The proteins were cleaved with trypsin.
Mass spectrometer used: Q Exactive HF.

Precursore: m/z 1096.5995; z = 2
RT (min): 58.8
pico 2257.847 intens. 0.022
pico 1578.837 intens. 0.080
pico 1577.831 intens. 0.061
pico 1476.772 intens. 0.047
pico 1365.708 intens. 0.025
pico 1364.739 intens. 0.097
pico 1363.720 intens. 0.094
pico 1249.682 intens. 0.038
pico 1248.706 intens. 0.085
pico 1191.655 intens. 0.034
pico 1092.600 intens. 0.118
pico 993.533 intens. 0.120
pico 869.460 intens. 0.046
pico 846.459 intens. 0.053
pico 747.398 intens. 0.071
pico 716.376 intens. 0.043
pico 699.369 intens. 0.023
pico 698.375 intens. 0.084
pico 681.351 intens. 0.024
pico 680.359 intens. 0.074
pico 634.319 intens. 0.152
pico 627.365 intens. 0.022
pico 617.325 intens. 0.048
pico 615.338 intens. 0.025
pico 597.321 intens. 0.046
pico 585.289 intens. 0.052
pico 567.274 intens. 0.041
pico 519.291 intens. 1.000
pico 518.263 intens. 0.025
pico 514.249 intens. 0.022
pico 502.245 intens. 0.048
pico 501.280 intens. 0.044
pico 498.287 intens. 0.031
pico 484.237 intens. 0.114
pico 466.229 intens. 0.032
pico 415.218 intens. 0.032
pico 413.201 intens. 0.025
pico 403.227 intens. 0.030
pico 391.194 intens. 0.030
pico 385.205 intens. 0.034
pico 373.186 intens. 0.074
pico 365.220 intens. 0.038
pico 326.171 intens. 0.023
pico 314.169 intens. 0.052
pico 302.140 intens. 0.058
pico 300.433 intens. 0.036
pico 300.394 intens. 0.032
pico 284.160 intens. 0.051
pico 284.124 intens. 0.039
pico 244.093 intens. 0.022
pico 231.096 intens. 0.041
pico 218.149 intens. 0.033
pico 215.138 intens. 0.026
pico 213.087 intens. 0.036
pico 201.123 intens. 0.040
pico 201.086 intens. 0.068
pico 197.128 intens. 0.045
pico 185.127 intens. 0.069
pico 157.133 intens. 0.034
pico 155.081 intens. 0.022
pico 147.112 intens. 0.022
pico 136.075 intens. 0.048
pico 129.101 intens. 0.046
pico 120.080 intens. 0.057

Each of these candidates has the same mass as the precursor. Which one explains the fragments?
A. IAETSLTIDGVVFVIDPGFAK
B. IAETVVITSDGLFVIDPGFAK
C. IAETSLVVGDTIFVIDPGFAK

A, that is, IAETSLTIDGVVFVIDPGFAK.

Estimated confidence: 0.99
Identified fragments:
- imm. F, 120.080
- y1-H2O, 129.101
- y1, 147.112
- internal PG, 155.081
- a2, 157.133
- b2, 185.127
- internal LT-H2O, 197.128
- internal AE, 201.086
- y2-NH3, 201.123
- internal DP, 213.087
- internal LT, 215.138
- y2, 218.149
- internal ET, 231.096
- b3, 314.169
- internal IDP, 326.171
- y3, 365.220
- internal PGFA, 373.186
- internal IDGV, 385.205
- b4, 415.218
- b5-H2O, 484.237
- b5, 502.245
- y5, 519.291
- b6-H2O, 597.321
- b6, 615.338
- y6, 634.319
- b7-H2O, 698.375
- b7, 716.376
- y7, 747.398
- y8, 846.459
- y9, 993.533
- y10, 1092.600
- y11, 1191.655
- y12, 1248.706
- y13, 1363.720
- y15, 1577.831
- y15 iso1, 1578.837